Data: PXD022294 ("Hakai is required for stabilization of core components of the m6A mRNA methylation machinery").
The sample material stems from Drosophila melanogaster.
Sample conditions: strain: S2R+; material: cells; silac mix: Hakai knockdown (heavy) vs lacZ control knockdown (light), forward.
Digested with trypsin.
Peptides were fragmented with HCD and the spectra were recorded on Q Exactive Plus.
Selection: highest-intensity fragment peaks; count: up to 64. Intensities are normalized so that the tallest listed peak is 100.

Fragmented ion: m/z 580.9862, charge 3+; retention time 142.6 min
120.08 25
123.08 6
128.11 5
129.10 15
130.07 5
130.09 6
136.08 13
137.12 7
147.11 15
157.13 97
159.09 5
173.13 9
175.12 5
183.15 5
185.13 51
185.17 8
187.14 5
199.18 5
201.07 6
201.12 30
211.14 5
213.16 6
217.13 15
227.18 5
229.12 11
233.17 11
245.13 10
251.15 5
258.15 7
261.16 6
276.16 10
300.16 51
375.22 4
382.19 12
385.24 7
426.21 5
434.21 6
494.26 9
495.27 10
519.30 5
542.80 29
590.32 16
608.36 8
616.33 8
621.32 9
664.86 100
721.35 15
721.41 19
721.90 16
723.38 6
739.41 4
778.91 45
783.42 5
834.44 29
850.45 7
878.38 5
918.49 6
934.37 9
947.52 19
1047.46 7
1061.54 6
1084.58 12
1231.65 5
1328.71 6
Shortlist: {"ALDIPFHLLMGSAVEK": "99%"}
PTMs: none; Formula: C80H129N19O22S; Backbone bonds with an ion: 12 of 15; Organism: Drosophila melanogaster; Stretches of unproven order: A1-L2, G11-A13
Fragment annotation:
| m/z | ion |
|---|---|
| 120.08 | imm(F) |
| 129.10 | y1-H2O |
| 130.09 | y1-NH3 |
| 147.11 | y1 |
| 157.13 | a2 |
| 183.15 | internal-IP-CO |
| 185.13 | b2 |
| 199.18 | internal-LL-CO |
| 201.12 | internal-LD-CO |
| 211.14 | internal-IP |
| 217.13 | internal-PF-CO |
| 227.18 | internal-LL |
| 229.12 | internal-LD |
| 245.13 | internal-PF |
| 251.15 | internal-HL |
| 258.15 | y2-H2O |
| 276.16 | y2 |
| 300.16 | b3 |
| 375.22 | y3 |
| 382.19 | internal-PFH |
| 495.27 | internal-IPFH |
| 542.80 | y10(2+) |
| 590.32 | y6 |
| 608.36 | internal-PFHLL |
| 616.33 | y11(2+) |
| 664.86 | y12(2+) |
| 721.35 | y7 |
| 778.91 | y14(2+) |
| 834.44 | y8 |
| 947.52 | y9 |
| 1084.58 | y10 |
| 1231.65 | y11 |
| 1328.71 | y12 |